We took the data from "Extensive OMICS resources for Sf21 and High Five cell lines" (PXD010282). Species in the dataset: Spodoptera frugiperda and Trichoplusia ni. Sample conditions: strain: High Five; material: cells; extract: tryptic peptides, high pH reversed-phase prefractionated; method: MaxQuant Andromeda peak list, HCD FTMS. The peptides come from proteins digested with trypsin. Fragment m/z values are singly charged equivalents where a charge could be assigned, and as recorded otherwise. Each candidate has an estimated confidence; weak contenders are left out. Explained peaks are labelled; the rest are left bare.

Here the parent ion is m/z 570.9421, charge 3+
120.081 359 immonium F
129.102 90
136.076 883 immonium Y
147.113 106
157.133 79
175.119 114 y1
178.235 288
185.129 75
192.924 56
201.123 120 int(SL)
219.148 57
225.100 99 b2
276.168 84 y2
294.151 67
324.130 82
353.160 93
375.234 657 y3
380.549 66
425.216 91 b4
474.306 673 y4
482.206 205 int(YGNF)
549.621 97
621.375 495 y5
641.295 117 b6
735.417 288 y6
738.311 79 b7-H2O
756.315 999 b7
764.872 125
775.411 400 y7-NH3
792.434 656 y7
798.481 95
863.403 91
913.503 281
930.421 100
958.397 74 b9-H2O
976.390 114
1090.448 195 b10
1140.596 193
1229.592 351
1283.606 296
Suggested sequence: HSSLTDDYGNFVVTR, 99%
Modified residues: none; Matched intensity: 70%; Bond coverage: 11 of 14; Neutral mass: 1709.804 Da